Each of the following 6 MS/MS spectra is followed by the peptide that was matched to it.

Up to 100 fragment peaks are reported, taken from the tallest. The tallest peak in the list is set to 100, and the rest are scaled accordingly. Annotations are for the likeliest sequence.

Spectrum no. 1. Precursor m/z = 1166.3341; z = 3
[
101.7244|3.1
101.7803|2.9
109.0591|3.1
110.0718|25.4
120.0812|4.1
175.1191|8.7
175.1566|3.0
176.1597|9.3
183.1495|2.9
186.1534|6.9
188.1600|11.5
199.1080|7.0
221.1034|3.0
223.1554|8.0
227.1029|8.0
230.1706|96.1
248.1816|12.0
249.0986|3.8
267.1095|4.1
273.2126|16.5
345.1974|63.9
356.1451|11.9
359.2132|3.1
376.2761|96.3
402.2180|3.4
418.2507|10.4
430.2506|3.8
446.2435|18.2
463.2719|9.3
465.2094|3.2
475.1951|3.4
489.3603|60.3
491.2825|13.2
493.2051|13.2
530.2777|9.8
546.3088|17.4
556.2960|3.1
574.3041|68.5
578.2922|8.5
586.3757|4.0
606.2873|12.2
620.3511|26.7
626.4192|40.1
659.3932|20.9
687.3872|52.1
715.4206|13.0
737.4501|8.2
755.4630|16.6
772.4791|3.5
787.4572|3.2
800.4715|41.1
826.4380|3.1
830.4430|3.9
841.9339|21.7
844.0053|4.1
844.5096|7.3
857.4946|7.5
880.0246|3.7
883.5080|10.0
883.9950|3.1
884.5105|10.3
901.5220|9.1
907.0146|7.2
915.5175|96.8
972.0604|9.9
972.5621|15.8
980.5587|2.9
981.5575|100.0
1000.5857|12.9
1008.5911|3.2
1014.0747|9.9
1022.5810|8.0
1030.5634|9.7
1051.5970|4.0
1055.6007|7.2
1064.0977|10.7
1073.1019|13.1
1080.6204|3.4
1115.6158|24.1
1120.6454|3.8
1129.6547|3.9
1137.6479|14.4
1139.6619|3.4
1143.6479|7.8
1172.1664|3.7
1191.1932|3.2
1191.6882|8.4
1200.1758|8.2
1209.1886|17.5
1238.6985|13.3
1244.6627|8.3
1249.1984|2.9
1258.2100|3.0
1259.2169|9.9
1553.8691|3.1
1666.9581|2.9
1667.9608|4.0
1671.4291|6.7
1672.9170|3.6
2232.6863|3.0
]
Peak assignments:
m/z 376.2761: y(1) +K[+229.1629]
m/z 489.3603: y(2) +I
m/z 626.4192: y(3) +H
m/z 755.4630: y(4) +E
m/z 884.5105: y(5) +E
m/z 981.5575: y(6) +P
m/z 491.2825: y(6)(2+)
m/z 1080.6204: y(7) +V
m/z 1137.6479: y(8) +G
m/z 1238.6985: y(9) +T
m/z 1553.8691: y(12) +TTL
m/z 1666.9581: y(13) +I
m/z 1191.1932: y(17)(2+)
m/z 345.1974: b(1) +[+229.1629]-D
m/z 446.2435: b(2) +T
m/z 574.3041: b(3) +Q
m/z 687.3872: b(4) +L
m/z 800.4715: b(5) +I
m/z 901.5220: b(6) +T
m/z 1000.5857: b(7) +V
m/z 1115.6158: b(8) +D
m/z 1244.6627: b(9) +E
m/z 915.5175: b(12)(2+) +K[+229.1629]LD
m/z 972.0604: b(13)(2+) +I
m/z 1022.5810: b(14)(2+) +T
m/z 1073.1019: b(15)(2+) +T
m/z 1129.6547: b(16)(2+) +L
m/z 1258.2100: b(19)(2+) +TGV
m/z 737.4501: y(4)-18
m/z 556.2960: b(3)-18
m/z 883.5080: b(6)-18
m/z 1014.0747: b(14)-17(2+)
m/z 1064.0977: b(15)-18(2+)
m/z 1120.6454: b(16)-18(2+)
m/z 1200.1758: b(18)-17(2+)
m/z 418.2507: a(2)
m/z 546.3088: a(3)
m/z 659.3932: a(4)
m/z 772.4791: a(5)
m/z 199.1080: internal-PE-28
m/z 227.1029: internal-PE
m/z 249.0986: internal-EH-18
m/z 267.1095: internal-EH
m/z 356.1451: internal-PEE
m/z 493.2051: internal-PEEH
m/z 586.3757: internal-K[+229.1629]LD
m/z 606.2873: internal-PEEHI
m/z 715.4206: internal-DEK[+229.1629]L
m/z 110.0718: imm H
m/z 230.1706: cleaved tag
m/z 972.5621: b(13)(2+) isotope
m/z 1191.6882: y(17)(2+) isotope
m/z 1667.9608: y(13) isotope
Top hit: [+229.1629]-DTQLITVDEK[+229.1629]LDITTLTGVPEEHIK[+229.1629] via the M+1 peak (99%)
Chemical formula: C147[13C]12H266N33[15N]3O50

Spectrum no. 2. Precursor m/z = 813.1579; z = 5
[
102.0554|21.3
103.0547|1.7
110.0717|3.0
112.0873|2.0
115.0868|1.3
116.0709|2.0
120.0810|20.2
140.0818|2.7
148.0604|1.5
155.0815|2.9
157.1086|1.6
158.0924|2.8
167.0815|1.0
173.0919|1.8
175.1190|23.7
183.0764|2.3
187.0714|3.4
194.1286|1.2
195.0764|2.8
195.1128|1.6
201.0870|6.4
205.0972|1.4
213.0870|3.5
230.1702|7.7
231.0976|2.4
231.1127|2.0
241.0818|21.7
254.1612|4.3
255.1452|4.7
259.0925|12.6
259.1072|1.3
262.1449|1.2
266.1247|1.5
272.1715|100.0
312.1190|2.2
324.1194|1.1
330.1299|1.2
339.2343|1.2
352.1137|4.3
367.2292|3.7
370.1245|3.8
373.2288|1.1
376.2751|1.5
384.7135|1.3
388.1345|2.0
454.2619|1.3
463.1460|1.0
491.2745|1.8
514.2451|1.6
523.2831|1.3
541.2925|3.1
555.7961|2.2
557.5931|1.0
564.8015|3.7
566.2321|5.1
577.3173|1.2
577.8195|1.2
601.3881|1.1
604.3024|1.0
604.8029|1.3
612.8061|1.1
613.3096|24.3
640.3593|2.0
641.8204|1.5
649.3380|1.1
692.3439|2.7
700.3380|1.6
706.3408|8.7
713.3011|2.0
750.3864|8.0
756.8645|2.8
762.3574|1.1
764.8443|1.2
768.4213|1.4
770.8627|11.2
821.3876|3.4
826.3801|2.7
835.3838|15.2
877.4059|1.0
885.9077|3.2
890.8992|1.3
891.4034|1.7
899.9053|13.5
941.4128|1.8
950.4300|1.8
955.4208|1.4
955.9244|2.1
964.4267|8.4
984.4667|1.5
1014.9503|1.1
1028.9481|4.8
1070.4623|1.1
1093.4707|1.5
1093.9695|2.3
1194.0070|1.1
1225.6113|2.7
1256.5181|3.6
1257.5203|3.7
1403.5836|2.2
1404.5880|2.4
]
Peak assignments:
m/z 175.1190: y(1) +R
m/z 272.1715: y(2) +P
m/z 700.3380: y(6)
m/z 984.4667: y(8) +FH
m/z 367.2292: b(1) +[+229.1629]-H
m/z 454.2619: b(2) +S
m/z 541.2925: b(3) +S
m/z 640.3593: b(4) +V
m/z 768.4213: b(5) +Q
m/z 384.7135: b(5)(2+)
m/z 491.2745: b(7)(2+) +GR
m/z 555.7961: b(8)(2+) +E
m/z 1225.6113: b(9) +N[+0.9840]
m/z 613.3096: b(9)(2+)
m/z 641.8204: b(10)(2+) +G
m/z 706.3408: b(11)(2+) +E
m/z 770.8627: b(12)(2+) +E
m/z 514.2451: b(12)(3+)
m/z 835.3838: b(13)(2+) +E
m/z 899.9053: b(14)(2+) +E
m/z 964.4267: b(15)(2+) +E
m/z 1028.9481: b(16)(2+) +E
m/z 1093.4707: b(17)(2+) +E
m/z 157.1086: y(1)-18
m/z 158.0924: y(1)-17
m/z 254.1612: y(2)-18
m/z 255.1452: y(2)-17
m/z 523.2831: b(3)-18
m/z 262.1449: b(3)-18(2+)
m/z 604.3024: b(9)-18(2+)
m/z 826.3801: b(13)-18(2+)
m/z 890.8992: b(14)-18(2+)
m/z 955.4208: b(15)-18(2+)
m/z 339.2343: a(1)
m/z 173.0919: internal-EA-28
m/z 183.0764: internal-EA-18
m/z 187.0714: internal-GE
m/z 201.0870: internal-EA
m/z 205.0972: internal-FG
m/z 213.0870: internal-DP
m/z 231.0976: internal-EE-28
m/z 241.0818: internal-EE-18
m/z 259.0925: internal-EE
m/z 266.1247: internal-HQ
m/z 312.1190: internal-EEA-18
m/z 330.1299: internal-EEA
m/z 370.1245: internal-EEE-18
m/z 388.1345: internal-EEE
m/z 102.0554: imm E
m/z 110.0717: imm H
m/z 112.0873: imm R-17
m/z 120.0810: imm F
m/z 230.1702: cleaved tag
m/z 604.8029: b(9)-18(2+) isotope
m/z 891.4034: b(14)-18(2+) isotope
m/z 955.9244: b(15)-18(2+) isotope
m/z 1093.9695: b(17)(2+) isotope
Top hit: [+229.1629]-HSSVQGREN[+0.9840]GEEEEEEEAEFGEEDLFHQQGDPR via the M+2 peak (90%)
Chemical formula: C165[13C]4H248N47[15N]O69

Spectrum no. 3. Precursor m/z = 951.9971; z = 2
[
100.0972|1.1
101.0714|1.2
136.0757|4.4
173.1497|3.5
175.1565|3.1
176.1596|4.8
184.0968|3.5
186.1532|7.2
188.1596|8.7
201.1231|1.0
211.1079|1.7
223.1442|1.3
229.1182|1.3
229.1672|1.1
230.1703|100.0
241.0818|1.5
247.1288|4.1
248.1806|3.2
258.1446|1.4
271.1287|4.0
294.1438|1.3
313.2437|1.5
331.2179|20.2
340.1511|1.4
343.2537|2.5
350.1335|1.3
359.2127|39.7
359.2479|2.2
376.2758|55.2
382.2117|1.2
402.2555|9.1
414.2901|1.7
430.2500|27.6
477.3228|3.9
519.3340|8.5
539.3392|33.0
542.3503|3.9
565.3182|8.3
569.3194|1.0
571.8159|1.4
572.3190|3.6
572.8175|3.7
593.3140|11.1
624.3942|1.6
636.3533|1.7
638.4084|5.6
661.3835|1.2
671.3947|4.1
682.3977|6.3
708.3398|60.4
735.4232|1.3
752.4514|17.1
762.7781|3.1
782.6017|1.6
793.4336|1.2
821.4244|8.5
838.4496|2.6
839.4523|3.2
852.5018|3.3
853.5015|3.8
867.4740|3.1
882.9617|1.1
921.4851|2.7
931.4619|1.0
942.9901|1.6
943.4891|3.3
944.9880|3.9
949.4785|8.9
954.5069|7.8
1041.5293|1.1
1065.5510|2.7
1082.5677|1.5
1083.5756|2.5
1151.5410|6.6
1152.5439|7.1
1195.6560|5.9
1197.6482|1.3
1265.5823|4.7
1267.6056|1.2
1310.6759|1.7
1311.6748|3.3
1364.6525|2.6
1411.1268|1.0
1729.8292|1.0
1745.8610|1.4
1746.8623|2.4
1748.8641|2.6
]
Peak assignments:
m/z 376.2758: y(1) +K[+229.1629]
m/z 539.3392: y(2) +Y
m/z 638.4084: y(3) +V
m/z 752.4514: y(4) +N
m/z 867.4740: y(5) +D
m/z 954.5069: y(6) +S
m/z 1082.5677: y(7) +Q
m/z 1195.6560: y(8) +L
m/z 1310.6759: y(9) +D
m/z 359.2127: b(1) +[+229.1629]-Q[+0.9840]
m/z 430.2500: b(2) +A
m/z 593.3140: b(3) +Y
m/z 708.3398: b(4) +D
m/z 821.4244: b(5) +L
m/z 949.4785: b(6) +Q
m/z 1151.5410: b(8) +SD
m/z 1265.5823: b(9) +N
m/z 1364.6525: b(10) +V
m/z 359.2479: y(1)-17
m/z 735.4232: y(4)-17
m/z 1065.5510: y(7)-17
m/z 331.2179: a(1)
m/z 402.2555: a(2)
m/z 565.3182: a(3)
m/z 793.4336: a(5)
m/z 921.4851: a(6)
m/z 942.9901: p-18(2+)
m/z 943.4891: p-17(2+)
m/z 201.1231: internal-DL-28
m/z 229.1182: internal-DL
m/z 350.1335: internal-AYD
m/z 101.0714: imm Q
m/z 136.0757: imm Y
m/z 230.1703: cleaved tag
m/z 1152.5439: b(8) isotope
Top hit: [+229.1629]-Q[+0.9840]AYDLQSDNVYK[+229.1629] (99%)
Chemical formula: C79[13C]8H133N17[15N]2O28

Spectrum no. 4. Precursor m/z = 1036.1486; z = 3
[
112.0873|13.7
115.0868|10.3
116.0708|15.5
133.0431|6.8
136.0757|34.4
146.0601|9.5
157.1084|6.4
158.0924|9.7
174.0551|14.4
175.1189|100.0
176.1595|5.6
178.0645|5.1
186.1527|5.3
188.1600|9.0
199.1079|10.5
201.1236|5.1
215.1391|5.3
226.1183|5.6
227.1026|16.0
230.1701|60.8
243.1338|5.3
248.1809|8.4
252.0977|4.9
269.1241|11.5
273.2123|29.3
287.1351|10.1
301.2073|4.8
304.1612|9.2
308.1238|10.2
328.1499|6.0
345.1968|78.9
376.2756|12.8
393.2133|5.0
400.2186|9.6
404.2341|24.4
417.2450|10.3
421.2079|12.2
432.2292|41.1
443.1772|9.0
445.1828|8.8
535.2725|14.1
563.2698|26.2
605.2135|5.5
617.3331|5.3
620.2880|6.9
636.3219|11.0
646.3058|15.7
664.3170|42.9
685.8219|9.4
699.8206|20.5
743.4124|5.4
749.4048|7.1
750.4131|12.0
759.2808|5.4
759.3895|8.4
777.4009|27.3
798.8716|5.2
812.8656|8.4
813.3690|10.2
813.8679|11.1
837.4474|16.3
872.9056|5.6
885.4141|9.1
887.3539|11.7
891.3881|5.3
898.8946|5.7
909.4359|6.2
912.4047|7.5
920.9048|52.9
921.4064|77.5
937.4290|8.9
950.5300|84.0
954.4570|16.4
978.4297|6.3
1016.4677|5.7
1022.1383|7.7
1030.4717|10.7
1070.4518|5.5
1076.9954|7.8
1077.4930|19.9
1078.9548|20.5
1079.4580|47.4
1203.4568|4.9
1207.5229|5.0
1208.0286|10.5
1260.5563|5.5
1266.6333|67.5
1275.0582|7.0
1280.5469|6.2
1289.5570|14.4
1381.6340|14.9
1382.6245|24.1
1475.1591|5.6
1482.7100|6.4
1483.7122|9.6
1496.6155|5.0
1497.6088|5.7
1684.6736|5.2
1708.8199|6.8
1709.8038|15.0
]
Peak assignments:
m/z 175.1189: y(1) +R
m/z 304.1612: y(2) +E
m/z 417.2450: y(3) +I
m/z 750.4131: y(6) +GYI
m/z 837.4474: y(7) +S
m/z 950.5300: y(8) +I
m/z 1266.6333: y(12)
m/z 1482.7100: y(14) +TD
m/z 345.1968: b(1) +[+229.1629]-D
m/z 432.2292: b(2) +S
m/z 563.2698: b(3) +M
m/z 664.3170: b(4) +T
m/z 777.4009: b(5) +L
m/z 937.4290: b(6) +C[+57.0215]
m/z 699.8206: b(9)(2+) +W[+31.9898]SR
m/z 812.8656: b(11)(2+) +PE
m/z 920.9048: b(13)(2+) +TD
m/z 1078.9548: b(17)(2+)
m/z 1207.5229: b(20)(2+) +ISG
m/z 157.1084: y(1)-18
m/z 158.0924: y(1)-17
m/z 287.1351: y(2)-17
m/z 400.2186: y(3)-17
m/z 1076.9954: y(19)-17(2+)
m/z 646.3058: b(4)-18
m/z 759.3895: b(5)-18
m/z 1070.4518: b(17)-17(2+)
m/z 1280.5469: b(21)-17(2+)
m/z 404.2341: a(2)
m/z 535.2725: a(3)
m/z 636.3219: a(4)
m/z 749.4048: a(5)
m/z 909.4359: a(6)
m/z 1030.4717: p-17(3+)
m/z 199.1079: internal-PE-28
m/z 201.1236: internal-IS
m/z 215.1391: internal-TL
m/z 227.1026: internal-PE
m/z 243.1338: internal-IE
m/z 308.1238: internal-SGY
m/z 328.1499: internal-PET
m/z 421.2079: internal-ISGY
m/z 443.1772: internal-PETD
m/z 112.0873: imm R-17
m/z 133.0431: imm C(cam)
m/z 136.0757: imm Y
m/z 230.1701: cleaved tag
m/z 813.3690: b(11)(2+) isotope
m/z 813.8679: b(11)(2+) 2nd isotope
m/z 921.4064: b(13)(2+) isotope
m/z 1079.4580: b(17)(2+) isotope
m/z 1208.0286: b(20)(2+) isotope
m/z 1483.7122: y(14) isotope
Top hit: [+229.1629]-DSMTLC[+57.0215]W[+31.9898]SRPETDGGSDISGYIIER (85%)
Chemical formula: C127[13C]4H205N34[15N]O48S2

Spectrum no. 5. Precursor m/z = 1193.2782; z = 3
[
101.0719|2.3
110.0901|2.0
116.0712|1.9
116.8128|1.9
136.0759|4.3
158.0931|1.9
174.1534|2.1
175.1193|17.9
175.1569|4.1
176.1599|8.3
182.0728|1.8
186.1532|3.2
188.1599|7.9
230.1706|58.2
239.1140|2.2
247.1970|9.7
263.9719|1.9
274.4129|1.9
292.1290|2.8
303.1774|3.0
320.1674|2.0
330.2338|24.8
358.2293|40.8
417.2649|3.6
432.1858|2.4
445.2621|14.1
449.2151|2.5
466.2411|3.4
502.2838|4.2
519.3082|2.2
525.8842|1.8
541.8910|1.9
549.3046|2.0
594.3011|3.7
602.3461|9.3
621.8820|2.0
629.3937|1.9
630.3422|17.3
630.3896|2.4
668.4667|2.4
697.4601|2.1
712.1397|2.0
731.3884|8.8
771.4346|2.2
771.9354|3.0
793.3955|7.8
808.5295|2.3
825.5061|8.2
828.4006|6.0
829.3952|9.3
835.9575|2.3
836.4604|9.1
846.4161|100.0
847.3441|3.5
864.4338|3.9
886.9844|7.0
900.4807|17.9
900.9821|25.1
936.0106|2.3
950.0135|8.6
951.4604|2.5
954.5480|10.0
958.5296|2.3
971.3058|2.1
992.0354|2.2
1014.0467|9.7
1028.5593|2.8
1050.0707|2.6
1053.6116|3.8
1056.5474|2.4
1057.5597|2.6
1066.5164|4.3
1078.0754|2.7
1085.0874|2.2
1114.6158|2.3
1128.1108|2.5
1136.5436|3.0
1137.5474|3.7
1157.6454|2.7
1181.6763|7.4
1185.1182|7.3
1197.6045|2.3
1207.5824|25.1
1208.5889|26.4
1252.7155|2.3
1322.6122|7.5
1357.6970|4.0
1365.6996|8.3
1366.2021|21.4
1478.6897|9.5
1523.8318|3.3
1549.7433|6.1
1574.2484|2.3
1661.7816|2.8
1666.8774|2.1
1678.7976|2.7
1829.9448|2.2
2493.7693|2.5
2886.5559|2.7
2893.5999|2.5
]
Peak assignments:
m/z 175.1193: y(1) +R
m/z 303.1774: y(2) +Q
m/z 466.2411: y(3) +Y
m/z 594.3011: y(4) +Q
m/z 793.3955: y(6) +AQ
m/z 864.4338: y(7) +A
m/z 951.4604: y(8) +S
m/z 1136.5436: y(10) +AN
m/z 1207.5824: y(11) +A
m/z 1322.6122: y(12) +D
m/z 1478.6897: y(14) +GV
m/z 1549.7433: y(15) +A
m/z 1365.6996: y(23)(2+)
m/z 358.2293: b(1) +[+229.1629]-Q
m/z 445.2621: b(2) +S
m/z 502.2838: b(3) +G
m/z 630.3422: b(4) +Q
m/z 731.3884: b(5) +T
m/z 846.4161: b(6) +D
m/z 1056.5474: b(8) +PL
m/z 771.4346: b(10)(2+) +QK[+229.1629]
m/z 835.9575: b(11)(2+) +E
m/z 900.4807: b(12)(2+) +E
m/z 950.0135: b(13)(2+) +V
m/z 1014.0467: b(14)(2+) +Q
m/z 1078.0754: b(16)(2+) +AG
m/z 1185.1182: b(18)(2+) +VD
m/z 158.0931: y(1)-17
m/z 449.2151: y(3)-17
m/z 828.4006: b(6)-18
m/z 829.3952: b(6)-17
m/z 330.2338: a(1)
m/z 417.2649: a(2)
m/z 602.3461: a(4)
m/z 1028.5593: a(8)
m/z 292.1290: internal-QY
m/z 825.5061: internal-PLQK[+229.1629]E
m/z 954.5480: internal-PLQK[+229.1629]EE
m/z 101.0719: imm Q
m/z 136.0759: imm Y
m/z 230.1706: cleaved tag
m/z 771.9354: b(10)(2+) isotope
m/z 836.4604: b(11)(2+) isotope
m/z 900.9821: b(12)(2+) isotope
m/z 1057.5597: b(8) isotope
m/z 1137.5474: y(10) isotope
m/z 1208.5889: y(11) isotope
m/z 1366.2021: y(23)(2+) isotope
Top hit: [+229.1629]-QSGQTDPLQK[+229.1629]EEVQAGVDAANSAAQQYQR via the M+2 peak (99%)
Chemical formula: C144[13C]8H245N43[15N]2O54

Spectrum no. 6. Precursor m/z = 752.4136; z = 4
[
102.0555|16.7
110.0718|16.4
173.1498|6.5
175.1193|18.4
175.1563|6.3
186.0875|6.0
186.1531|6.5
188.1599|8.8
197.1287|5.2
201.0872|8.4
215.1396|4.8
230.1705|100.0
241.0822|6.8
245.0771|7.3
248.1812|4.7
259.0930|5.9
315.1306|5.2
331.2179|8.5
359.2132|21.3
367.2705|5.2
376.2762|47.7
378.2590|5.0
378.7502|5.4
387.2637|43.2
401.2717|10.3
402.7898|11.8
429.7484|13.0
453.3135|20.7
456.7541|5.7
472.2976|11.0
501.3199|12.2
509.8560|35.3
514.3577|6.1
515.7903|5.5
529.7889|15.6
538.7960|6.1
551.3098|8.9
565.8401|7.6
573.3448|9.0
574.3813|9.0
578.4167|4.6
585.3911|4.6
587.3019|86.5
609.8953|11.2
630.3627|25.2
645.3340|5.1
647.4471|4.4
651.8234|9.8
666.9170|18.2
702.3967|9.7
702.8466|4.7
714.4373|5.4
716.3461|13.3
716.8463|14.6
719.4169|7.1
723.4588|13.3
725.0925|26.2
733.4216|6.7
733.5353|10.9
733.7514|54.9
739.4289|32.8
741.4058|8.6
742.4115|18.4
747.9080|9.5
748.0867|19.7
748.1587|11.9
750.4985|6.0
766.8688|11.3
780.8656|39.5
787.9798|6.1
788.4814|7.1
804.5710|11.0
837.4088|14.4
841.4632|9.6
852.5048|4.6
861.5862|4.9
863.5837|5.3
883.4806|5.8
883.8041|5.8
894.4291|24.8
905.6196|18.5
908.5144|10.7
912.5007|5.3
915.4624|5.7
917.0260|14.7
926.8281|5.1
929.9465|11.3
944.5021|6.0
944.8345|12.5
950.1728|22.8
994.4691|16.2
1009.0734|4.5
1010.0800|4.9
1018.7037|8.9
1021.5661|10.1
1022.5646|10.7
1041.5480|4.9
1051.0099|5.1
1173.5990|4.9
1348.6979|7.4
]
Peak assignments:
m/z 376.2762: y(1) +K[+229.1629]
m/z 733.5353: y(2) +K[+229.1629]
m/z 367.2705: y(2)(2+)
m/z 804.5710: y(3) +A
m/z 402.7898: y(3)(2+)
m/z 905.6196: y(4) +T
m/z 453.3135: y(4)(2+)
m/z 1018.7037: y(5) +L
m/z 509.8560: y(5)(2+)
m/z 574.3813: y(6)(2+) +E
m/z 609.8953: y(7)(2+) +A
m/z 666.9170: y(8)(2+) +N
m/z 723.4588: y(9)(2+) +I
m/z 787.9798: y(10)(2+) +E
m/z 852.5048: y(11)(2+) +E
m/z 917.0260: y(12)(2+) +E
m/z 359.2132: b(1) +[+229.1629]-E
m/z 472.2976: b(2) +L
m/z 573.3448: b(3) +T
m/z 429.7484: b(5)(2+) +ER
m/z 529.7889: b(7)(2+) +AE
m/z 1173.5990: b(8) +D
m/z 587.3019: b(8)(2+)
m/z 651.8234: b(9)(2+) +E
m/z 716.3461: b(10)(2+) +E
m/z 780.8656: b(11)(2+) +E
m/z 837.4088: b(12)(2+) +I
m/z 894.4291: b(13)(2+) +N
m/z 929.9465: b(14)(2+) +A
m/z 994.4691: b(15)(2+) +E
m/z 1051.0099: b(16)(2+) +L
m/z 908.5144: y(12)-17(2+)
m/z 841.4632: b(5)-17
m/z 912.5007: b(6)-17
m/z 456.7541: b(6)-17(2+)
m/z 1041.5480: b(7)-17
m/z 331.2179: a(1)
m/z 747.9080: p-17(4+)
m/z 186.0875: internal-NA
m/z 197.1287: internal-LT-18
m/z 201.0872: internal-AE
m/z 215.1396: internal-LT
m/z 241.0822: internal-EE-18
m/z 245.0771: internal-ED
m/z 259.0930: internal-EE
m/z 315.1306: internal-NAE
m/z 102.0555: imm E
m/z 230.1705: cleaved tag
m/z 716.8463: b(10)(2+) isotope
m/z 748.1587: p-17(4+) isotope
m/z 788.4814: y(10)(2+) isotope
Top hit: [+229.1629]-ELTERAEDEEEINAELTAK[+229.1629]K[+229.1629] via the M+1 peak (99%)
Chemical formula: C120[13C]12H220N29[15N]3O46

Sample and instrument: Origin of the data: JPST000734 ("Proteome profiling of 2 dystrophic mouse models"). Sample source (organism): Mus musculus. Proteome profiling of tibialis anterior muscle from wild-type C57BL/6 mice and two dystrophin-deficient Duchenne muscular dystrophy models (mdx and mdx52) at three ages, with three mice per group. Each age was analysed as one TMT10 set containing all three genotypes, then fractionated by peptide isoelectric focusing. Proteolytic enzyme: trypsin. For these measurements the instrument was Q Exactive and fragmentation was done by HCD.